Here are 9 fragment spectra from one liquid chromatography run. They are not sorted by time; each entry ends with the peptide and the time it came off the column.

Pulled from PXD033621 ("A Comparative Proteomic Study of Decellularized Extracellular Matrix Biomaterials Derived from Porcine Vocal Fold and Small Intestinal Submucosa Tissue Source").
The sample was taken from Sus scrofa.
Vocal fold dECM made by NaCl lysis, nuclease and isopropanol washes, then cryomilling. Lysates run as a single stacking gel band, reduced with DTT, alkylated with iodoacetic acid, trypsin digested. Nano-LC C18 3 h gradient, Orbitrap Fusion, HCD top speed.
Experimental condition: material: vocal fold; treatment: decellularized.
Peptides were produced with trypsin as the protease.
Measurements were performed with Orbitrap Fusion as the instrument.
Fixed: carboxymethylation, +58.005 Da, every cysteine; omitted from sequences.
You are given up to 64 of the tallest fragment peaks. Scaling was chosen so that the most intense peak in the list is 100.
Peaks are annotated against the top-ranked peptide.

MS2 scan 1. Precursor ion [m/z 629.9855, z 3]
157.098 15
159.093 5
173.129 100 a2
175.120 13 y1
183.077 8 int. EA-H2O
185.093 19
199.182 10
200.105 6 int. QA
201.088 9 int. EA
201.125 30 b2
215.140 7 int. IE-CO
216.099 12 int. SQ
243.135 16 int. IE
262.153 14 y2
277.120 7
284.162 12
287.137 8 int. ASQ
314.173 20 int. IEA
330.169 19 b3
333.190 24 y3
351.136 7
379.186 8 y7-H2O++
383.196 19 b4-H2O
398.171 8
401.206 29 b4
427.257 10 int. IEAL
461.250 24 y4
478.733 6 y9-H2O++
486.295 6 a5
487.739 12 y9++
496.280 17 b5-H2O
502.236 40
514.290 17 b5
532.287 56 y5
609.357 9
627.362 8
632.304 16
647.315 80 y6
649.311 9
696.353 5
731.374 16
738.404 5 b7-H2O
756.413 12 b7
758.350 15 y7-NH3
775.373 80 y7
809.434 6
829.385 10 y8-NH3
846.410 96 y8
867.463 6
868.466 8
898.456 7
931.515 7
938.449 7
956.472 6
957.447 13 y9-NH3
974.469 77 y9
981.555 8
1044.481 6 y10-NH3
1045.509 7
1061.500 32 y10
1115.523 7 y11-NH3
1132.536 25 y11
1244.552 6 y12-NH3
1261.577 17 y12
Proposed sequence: SIEALLEASQAQDAQASR
P(correct): 99%
Close rivals: none
Retention time: 75.6 min

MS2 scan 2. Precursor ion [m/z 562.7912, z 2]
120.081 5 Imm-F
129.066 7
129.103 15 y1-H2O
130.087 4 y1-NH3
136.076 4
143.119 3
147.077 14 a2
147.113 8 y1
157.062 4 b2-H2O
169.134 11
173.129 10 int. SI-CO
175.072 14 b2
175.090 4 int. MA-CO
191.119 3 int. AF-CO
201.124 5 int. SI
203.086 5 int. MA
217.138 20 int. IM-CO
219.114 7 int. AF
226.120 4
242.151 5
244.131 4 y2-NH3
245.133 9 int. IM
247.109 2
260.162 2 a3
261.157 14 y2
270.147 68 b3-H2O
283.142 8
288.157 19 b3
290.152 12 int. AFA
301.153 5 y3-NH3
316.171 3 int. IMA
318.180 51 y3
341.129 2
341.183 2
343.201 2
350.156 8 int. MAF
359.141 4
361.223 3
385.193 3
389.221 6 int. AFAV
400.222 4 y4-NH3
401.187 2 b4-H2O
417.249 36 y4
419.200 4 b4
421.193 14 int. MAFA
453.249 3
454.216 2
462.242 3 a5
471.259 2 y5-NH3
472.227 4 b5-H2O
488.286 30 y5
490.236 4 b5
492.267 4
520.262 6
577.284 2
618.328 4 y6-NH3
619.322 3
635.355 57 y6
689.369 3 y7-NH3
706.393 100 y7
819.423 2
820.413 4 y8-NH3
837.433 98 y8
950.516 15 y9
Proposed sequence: SSIMAFAVGNK
P(correct): 99%
Close rivals: none
Retention time: 59.7 min

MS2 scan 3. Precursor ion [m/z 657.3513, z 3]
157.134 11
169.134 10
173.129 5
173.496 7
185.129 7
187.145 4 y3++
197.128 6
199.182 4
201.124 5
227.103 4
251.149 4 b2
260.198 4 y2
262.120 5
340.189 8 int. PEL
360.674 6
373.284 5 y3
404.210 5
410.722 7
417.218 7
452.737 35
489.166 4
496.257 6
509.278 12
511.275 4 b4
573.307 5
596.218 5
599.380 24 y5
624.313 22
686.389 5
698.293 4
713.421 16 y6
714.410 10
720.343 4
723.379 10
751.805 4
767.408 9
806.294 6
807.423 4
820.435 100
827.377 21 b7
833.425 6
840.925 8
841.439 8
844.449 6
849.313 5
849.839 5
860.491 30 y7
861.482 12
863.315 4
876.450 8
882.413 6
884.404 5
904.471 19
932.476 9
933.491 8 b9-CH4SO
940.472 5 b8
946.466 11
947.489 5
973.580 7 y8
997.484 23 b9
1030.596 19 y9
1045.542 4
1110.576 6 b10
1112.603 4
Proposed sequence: IHLM[Oxidation]NSDIGLFNPELLK
P(correct): 99%
Close rivals: none
Retention time: 93.7 min

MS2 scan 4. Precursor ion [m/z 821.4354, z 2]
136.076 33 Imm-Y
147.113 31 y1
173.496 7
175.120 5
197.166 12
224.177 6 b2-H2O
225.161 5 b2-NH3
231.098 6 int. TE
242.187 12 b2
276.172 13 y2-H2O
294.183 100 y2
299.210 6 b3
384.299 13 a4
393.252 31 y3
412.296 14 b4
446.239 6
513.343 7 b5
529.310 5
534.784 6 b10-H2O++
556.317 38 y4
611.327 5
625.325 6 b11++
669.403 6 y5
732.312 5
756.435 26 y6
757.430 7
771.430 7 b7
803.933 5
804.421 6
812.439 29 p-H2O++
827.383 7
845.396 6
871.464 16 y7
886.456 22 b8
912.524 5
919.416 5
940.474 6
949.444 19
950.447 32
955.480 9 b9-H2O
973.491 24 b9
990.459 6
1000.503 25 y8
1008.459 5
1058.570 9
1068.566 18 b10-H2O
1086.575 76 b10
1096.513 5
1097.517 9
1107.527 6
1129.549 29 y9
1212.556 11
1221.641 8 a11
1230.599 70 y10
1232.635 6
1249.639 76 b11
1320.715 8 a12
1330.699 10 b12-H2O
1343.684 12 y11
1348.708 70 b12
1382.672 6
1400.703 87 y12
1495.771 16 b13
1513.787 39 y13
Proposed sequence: KLGLTEEDSIYVFK
P(correct): 90%
Close rivals: none
Retention time: 71.2 min

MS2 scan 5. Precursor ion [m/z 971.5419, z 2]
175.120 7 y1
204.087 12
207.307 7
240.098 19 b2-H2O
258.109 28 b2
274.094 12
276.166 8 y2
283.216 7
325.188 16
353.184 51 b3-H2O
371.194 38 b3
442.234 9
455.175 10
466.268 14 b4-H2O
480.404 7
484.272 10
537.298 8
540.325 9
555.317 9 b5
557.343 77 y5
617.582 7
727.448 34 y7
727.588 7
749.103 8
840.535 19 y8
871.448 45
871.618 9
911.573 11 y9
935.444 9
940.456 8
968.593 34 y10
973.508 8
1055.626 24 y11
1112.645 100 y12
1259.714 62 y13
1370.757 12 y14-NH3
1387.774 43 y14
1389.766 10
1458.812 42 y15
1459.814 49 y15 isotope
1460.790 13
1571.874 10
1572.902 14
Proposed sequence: EQLLAQFGSGALGLPALTR
P(correct): 99%
Close rivals: none
Retention time: 115.7 min

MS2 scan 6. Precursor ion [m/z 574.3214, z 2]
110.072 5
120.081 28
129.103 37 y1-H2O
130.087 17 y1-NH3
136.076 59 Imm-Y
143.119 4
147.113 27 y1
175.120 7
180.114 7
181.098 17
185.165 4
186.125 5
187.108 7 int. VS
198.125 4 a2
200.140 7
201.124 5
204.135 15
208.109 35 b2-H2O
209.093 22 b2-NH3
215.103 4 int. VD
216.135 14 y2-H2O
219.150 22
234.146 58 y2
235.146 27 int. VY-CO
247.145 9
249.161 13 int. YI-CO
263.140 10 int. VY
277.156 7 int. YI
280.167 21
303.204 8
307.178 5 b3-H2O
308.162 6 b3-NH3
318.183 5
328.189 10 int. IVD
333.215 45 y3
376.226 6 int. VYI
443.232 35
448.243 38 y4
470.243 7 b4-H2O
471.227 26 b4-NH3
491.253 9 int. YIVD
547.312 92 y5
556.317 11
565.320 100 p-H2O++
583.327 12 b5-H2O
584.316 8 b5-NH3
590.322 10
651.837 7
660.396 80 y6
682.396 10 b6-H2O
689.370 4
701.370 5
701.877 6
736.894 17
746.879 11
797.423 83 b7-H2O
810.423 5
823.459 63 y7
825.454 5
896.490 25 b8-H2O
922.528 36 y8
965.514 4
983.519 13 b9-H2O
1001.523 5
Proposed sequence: QPVYIVDVSK
P(correct): 99%
Close rivals: none
Retention time: 48.5 min

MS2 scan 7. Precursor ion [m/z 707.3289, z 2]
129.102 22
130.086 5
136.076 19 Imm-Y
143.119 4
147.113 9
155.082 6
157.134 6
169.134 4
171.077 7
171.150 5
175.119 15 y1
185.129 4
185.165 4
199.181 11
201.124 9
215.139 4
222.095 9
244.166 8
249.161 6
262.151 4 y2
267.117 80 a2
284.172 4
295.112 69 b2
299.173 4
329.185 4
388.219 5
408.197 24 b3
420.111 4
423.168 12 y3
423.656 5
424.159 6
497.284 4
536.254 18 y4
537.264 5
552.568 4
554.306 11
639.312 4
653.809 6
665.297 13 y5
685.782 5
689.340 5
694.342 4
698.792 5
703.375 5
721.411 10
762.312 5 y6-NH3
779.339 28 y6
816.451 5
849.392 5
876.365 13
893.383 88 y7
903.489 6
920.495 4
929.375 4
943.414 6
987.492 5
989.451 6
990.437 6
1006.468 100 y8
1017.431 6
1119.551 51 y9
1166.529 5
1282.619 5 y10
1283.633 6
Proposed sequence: MYIINNEICSR
P(correct): 99%
Close rivals: none
Retention time: 62.7 min

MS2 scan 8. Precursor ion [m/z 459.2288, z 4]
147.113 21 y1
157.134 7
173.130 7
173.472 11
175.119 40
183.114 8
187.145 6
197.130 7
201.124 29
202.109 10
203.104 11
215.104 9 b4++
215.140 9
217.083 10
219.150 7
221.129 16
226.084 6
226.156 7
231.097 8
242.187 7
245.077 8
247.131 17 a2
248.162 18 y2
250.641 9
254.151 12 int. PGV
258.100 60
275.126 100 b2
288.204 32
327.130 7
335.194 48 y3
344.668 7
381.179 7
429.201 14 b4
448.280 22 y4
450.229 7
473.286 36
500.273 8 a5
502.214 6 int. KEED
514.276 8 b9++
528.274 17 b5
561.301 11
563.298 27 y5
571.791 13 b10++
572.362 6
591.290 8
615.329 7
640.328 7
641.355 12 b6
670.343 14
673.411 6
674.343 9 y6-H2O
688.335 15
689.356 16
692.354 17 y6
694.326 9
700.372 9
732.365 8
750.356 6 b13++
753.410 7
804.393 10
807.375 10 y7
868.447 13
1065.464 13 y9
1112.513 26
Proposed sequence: HHPGVLKEEDEDISTK
P(correct): 99%
Close rivals: none
Retention time: 17.6 min

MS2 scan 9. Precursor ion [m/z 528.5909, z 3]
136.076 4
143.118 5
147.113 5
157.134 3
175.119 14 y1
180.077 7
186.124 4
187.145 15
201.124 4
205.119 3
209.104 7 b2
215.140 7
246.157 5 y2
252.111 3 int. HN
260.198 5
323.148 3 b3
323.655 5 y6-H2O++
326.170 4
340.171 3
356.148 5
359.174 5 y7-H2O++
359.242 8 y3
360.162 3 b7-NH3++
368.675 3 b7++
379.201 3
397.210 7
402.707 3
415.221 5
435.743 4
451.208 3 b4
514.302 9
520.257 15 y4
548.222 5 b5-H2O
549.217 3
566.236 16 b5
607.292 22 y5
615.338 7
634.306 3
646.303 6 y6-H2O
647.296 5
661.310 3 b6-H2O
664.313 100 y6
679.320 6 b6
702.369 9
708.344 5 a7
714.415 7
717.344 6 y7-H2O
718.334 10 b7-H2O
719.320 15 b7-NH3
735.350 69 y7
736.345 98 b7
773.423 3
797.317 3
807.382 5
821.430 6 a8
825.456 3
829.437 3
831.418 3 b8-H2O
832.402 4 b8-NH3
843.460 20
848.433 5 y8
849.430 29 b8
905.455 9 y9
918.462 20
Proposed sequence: AHNQDLGLAGSCLAR
P(correct): 99%
Close rivals: none
Retention time: 39.4 min